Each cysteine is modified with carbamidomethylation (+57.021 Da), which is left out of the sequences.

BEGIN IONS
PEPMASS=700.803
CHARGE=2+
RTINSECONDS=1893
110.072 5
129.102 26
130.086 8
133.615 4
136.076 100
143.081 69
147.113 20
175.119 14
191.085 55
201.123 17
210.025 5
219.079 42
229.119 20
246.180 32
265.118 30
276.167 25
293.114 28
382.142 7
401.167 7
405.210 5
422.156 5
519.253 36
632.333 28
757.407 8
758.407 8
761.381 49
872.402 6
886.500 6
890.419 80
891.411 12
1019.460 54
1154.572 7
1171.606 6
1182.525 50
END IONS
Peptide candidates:
#1 SMYEEEINETR	0.99
Calculated mass: 1399.5926 Da | Organism: Homo sapiens | Observed mass: 1399.591 Da | Order not shown by the fragments: S1-M2
Identified fragments: 136.076 [immonium Y] | 890.419 [y7] | 191.085 [a2] | 1019.460 [y8] | 1182.525 [y9] | 761.381 [y6] | 219.079 [b2] | 519.253 [y4] | 265.118 [int. YE-CO] | 293.114 [int. YE] | 632.333 [y5] | 276.167 [y2] | 175.119 [y1] | 382.142 [b3] | 872.402 [y7-H2O] | 422.156 [int. YEE] | 405.210 [y3]

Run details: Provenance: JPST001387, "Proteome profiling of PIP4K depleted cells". Sample organism: Homo sapiens. Protein digestion was performed with trypsin. Spectra from Q Exactive.